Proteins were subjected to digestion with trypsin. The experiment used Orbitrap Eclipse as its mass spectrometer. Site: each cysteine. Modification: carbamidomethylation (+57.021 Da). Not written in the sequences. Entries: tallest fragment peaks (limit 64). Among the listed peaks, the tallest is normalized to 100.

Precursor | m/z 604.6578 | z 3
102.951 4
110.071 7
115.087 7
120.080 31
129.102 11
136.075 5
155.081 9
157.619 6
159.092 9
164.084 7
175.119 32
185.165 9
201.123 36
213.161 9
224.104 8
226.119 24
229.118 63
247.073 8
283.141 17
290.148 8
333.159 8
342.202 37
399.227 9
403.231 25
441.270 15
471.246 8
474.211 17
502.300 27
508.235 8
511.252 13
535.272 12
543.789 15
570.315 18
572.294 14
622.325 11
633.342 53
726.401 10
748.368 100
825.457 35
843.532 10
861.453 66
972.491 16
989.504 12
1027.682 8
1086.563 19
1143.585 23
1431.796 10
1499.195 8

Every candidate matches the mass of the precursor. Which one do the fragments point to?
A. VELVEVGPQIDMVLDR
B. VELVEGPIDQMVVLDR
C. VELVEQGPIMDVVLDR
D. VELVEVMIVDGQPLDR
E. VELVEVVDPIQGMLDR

Best fit: A

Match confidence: 99%
Explained peaks: 155.08 [internal-GP], 175.12 [y1], 185.17 [internal-LV-CO], 201.12 [a2], 213.16 [internal-LV], 226.12 [internal-PQ], 229.12 [b2], 247.07 [internal-DM], 283.14 [internal-GPQ], 290.15 [y2], 342.20 [b3], 403.23 [y3], 441.27 [b4], 471.25 [internal-ELVE], 502.30 [y4], 535.27 [y9-NH3++], 543.79 [y9++], 570.32 [b5], 572.29 [y10++], 633.34 [y5], 726.40 [b7], 748.37 [y6], 861.45 [y7], 972.49 [y8-NH3], 989.50 [y8], 1086.56 [y9], 1143.59 [y10]